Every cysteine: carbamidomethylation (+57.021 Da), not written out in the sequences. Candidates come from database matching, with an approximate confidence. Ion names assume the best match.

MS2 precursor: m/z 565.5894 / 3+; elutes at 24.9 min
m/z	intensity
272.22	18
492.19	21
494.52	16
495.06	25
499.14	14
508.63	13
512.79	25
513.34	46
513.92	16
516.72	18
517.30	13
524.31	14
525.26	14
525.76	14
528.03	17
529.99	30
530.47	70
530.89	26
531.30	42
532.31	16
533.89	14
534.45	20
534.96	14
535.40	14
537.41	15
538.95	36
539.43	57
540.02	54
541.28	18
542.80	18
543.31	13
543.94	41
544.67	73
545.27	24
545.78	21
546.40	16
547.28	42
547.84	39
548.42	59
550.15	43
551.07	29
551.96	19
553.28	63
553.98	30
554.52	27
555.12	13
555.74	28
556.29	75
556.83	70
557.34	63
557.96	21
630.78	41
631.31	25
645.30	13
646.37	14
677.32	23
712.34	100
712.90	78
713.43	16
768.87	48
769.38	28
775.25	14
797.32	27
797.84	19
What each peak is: no ion series assigned
Sequence: unassigned

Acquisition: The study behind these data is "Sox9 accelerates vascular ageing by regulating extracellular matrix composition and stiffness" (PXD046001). Sample organism: Homo sapiens. Conditions of this sample: strain: primary aortic vascular smooth muscle cells; material: decellularized extracellular matrix; genotype: control; cell state: replicatively senescent (late passage). Proteolysis was carried out with trypsin. Acquisition instrument: Orbitrap Fusion Lumos. Fragment m/z values are accurate only to about 0.5.